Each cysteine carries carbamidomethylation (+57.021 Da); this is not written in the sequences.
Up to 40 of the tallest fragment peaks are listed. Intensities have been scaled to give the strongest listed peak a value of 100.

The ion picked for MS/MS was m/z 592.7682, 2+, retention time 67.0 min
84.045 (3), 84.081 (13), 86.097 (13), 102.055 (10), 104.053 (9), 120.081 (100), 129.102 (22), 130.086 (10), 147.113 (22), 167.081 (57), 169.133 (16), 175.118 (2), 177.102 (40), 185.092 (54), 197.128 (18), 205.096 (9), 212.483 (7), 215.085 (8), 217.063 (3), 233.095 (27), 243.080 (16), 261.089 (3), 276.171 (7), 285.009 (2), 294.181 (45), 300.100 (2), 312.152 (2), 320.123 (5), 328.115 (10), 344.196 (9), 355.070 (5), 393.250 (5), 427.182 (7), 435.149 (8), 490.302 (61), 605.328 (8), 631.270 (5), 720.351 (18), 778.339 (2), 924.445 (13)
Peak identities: immonium F (120.081), y4 (490.302), y2 (294.181), internal GF-CO (177.102), a2 (233.095), y1 (147.113), y1-H2O (129.102), internal PV (197.128), y6 (720.351), internal PV-CO (169.133), b2-H2O (243.080), immonium K-NH3 (84.081), y8 (924.445), y1-NH3 (130.086), internal DDP (328.115), a1 (102.055), internal PVF (344.196), immonium M (104.053), internal GF (205.096), y5 (605.328), internal GFDD (435.149), internal DDPV (427.182), y2-H2O (276.171), y3 (393.250), internal GFD (320.123), immonium E-H2O (84.045), b2 (261.089), b3-H2O (300.100), internal DPV (312.152)
Assignment: EMGFDDPVFK
Certainty: 0.99
Not ruled out: none in contention
PTMs: none
Molecular formula: C54H77N11O17S
Theoretical neutral mass: 1183.5220 Da
Error: -0.1 ppm
Cleavages seen: 7 of 9
Measured neutral mass: 1183.522 Da
Order taken from the database: E1-M2, G3-F4

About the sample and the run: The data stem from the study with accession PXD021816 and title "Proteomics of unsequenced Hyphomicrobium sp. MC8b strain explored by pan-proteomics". This sample is of Hyphomicrobium sp. MC8b origin. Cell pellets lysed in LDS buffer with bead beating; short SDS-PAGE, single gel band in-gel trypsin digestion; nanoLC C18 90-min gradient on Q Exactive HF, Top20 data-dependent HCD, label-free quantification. Sample conditions: strain: MC8b; material: cells; medium: mineral minimal medium; time: exponential phase; genome: PRJEB40967. Enzyme: trypsin. MS used: Q Exactive HF.